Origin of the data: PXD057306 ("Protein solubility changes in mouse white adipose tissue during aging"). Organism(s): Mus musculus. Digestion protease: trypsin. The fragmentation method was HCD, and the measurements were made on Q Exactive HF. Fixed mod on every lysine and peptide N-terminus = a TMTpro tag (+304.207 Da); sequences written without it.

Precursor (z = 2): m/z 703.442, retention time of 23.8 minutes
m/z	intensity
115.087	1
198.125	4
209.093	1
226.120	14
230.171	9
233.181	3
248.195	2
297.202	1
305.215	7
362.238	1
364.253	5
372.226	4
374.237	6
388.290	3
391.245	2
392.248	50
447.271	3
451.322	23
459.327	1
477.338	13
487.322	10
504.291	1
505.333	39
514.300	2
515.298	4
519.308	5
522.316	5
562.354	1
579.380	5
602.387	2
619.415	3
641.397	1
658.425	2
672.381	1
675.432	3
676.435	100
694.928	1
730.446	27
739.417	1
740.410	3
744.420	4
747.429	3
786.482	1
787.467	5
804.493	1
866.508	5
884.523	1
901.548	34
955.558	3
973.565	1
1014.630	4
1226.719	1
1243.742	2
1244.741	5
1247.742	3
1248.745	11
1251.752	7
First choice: SLPQPQK
Assignment confidence: very high, 99%
Alternative assignments: none found
Mods: only the fixed ones
Formula: C51[13C]14H110N12[15N]4O17
Calculated monoisotopic mass: 1404.8586 Da
Protein's organism: Mus musculus
Neutral mass: 1404.869 Da
Stretches of unproven order: none
Interpreted peaks: {"int PQ-CO": 198.125, "int PQ": 226.120, "intact tag": 305.215, "a1+": 364.253, "b1+": 392.248, "y1+": 451.322, "a2+": 477.338, "b2-H2O+": 487.322, "b2+": 505.333, "y2-NH3+": 562.354, "y2+": 579.380, "b3+": 602.387, "y3-H2O+": 658.425, "y3+": 676.435, "prec-NH3++": 694.928, "b4+": 730.446, "y4-H2O+": 786.482, "y4-NH3+": 787.467, "y4+": 804.493, "y5-NH3+": 884.523, "y5+": 901.548, "b6+": 955.558, "y6+": 1014.630}